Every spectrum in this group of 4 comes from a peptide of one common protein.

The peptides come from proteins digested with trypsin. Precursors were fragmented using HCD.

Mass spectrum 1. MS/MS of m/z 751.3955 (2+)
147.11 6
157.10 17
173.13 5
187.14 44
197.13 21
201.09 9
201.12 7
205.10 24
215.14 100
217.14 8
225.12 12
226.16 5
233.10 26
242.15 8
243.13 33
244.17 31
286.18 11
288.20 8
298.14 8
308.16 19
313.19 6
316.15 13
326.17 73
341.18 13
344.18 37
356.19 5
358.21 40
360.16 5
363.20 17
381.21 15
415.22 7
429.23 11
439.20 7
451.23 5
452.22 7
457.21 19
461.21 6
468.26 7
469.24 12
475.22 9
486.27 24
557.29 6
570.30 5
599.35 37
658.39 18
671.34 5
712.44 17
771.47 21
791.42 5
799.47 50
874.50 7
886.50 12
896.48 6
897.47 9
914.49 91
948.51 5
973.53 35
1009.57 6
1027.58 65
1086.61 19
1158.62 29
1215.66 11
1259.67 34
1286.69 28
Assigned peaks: 147.11 [y1] | 244.17 [y2] | 358.21 [y3] | 486.27 [y4] | 599.35 [y5] | 712.44 [y6] | 799.47 [y7] | 914.49 [y8] | 1027.58 [y9] | 1158.62 [y10] | 1259.67 [y11] | 243.13 [b2] | 344.18 [b3] | 475.22 [b4] | 226.16 [y2-H2O] | 341.18 [y3-NH3] | 468.26 [y4-H2O] | 469.24 [y4-NH3] | 896.48 [y8-H2O] | 897.47 [y8-NH3] | 1009.57 [y9-H2O] | 225.12 [b2-H2O] | 326.17 [b3-H2O] | 457.21 [b4-H2O] | 570.30 [b5-H2O] | 215.14 [a2] | 173.13 [internal SL-CO] | 201.12 [internal SL] | 205.10 [internal TM-CO] | 233.10 [internal TM] | 242.15 [internal LQ] | 298.14 [internal LDS-H2O] | 316.15 [internal LDS] | 356.19 [internal LQN] | 360.16 [internal MLD] | 429.23 [internal LDSL] | 461.21 [internal TMLD]
Peptide matches: {"EITMLDSLLQNPK": "fairly high, 90%"}

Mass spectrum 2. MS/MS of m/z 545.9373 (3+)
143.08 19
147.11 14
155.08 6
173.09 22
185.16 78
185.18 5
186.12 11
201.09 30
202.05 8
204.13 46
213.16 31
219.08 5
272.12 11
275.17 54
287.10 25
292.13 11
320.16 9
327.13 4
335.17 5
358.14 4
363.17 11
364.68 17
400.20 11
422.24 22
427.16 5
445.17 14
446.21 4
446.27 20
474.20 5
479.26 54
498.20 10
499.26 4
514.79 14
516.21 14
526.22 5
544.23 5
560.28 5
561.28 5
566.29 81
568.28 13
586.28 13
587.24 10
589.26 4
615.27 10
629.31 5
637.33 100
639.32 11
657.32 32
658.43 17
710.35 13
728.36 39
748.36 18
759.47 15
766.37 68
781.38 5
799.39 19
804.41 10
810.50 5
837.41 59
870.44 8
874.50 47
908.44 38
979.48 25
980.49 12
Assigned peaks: 147.11 [y1] | 204.13 [y2] | 275.17 [y3] | 422.24 [y4] | 479.26 [y5] | 566.29 [y6] | 637.33 [y7] | 766.37 [y8] | 837.41 [y9] | 908.44 [y10] | 979.48 [y11] | 213.16 [b2] | 586.28 [b7] | 657.32 [b8] | 728.36 [b9] | 799.39 [b10] | 186.12 [y2-H2O] | 748.36 [y8-H2O] | 446.21 [y10-NH3++] | 560.28 [y13-H2O++] | 710.35 [b9-H2O] | 781.38 [b10-H2O] | 185.16 [a2] | 143.08 [internal AA] | 173.09 [internal AE-CO] | 201.09 [internal AE] | 272.12 [internal AAE] | 287.10 [internal GGGD] | 292.13 [internal SGF] | 363.17 [internal ASGF]
Peptide matches: {"IVGGGDSAAAAEASGFAGK": "high, 99%"}

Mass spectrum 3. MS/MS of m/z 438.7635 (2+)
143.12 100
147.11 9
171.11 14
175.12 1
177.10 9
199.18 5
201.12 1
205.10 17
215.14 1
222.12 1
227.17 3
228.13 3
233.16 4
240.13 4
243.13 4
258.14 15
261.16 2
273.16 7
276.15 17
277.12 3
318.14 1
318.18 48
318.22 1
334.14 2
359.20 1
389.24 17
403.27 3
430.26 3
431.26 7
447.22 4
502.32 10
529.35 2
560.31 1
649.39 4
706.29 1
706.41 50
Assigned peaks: 147.11 [y1] | 276.15 [y2] | 389.24 [y3] | 502.32 [y4] | 649.39 [y5] | 706.41 [y6] | 171.11 [b2] | 228.13 [b3] | 258.14 [y2-H2O] | 143.12 [a2] | 177.10 [internal GF-CO] | 199.18 [internal LI-CO] | 205.10 [internal GF] | 215.14 [internal IE-CO] | 227.17 [internal LI] | 233.16 [internal FL-CO] | 243.13 [internal IE] | 261.16 [internal FL] | 318.18 [internal IGF] | 431.26 [internal IGFL]
Peptide matches: {"GIGFLIEK": "high, 99%"}

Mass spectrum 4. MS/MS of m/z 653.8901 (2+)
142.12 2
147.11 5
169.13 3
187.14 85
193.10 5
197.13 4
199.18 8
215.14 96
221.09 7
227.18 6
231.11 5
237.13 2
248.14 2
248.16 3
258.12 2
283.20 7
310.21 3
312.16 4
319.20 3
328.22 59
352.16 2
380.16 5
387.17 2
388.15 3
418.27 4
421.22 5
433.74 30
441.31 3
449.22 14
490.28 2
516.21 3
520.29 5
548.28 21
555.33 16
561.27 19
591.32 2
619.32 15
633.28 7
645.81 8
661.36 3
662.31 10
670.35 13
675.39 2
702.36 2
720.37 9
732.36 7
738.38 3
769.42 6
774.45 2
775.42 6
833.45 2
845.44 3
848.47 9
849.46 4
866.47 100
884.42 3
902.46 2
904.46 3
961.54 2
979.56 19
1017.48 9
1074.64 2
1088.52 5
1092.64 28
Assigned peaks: 147.11 [y1] | 248.16 [y2] | 319.20 [y3] | 418.27 [y4] | 555.33 [y5] | 670.35 [y6] | 769.42 [y7] | 866.47 [y8] | 433.74 [y8++] | 979.56 [y9] | 490.28 [y9++] | 1092.64 [y10] | 215.14 [b2] | 328.22 [b3] | 441.31 [b4] | 848.47 [y8-H2O] | 961.54 [y9-H2O] | 1074.64 [y10-H2O] | 197.13 [b2-H2O] | 310.21 [b3-H2O] | 187.14 [a2] | 199.18 [internal IL-CO] | 227.18 [internal IL] | 237.13 [internal HV] | 312.16 [internal PVD] | 352.16 [internal VDH] | 449.22 [internal PVDH] | 548.28 [internal PVDHV] | 619.32 [internal PVDHVA]
Peptide matches: {"TILLPVDHVATK": "high, 99%"}

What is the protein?
Phosphoglycerate kinase (pgk, P62410, Bdellovibrio bacteriovorus).

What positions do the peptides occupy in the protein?
GIGFLIEK (172-179), EITMLDSLLQNPK (180-192), TILLPVDHVATK (265-276), IVGGGDSAAAAEASGFAGK (352-370).

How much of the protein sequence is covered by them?
13% of the sequence (52 out of 401 residues).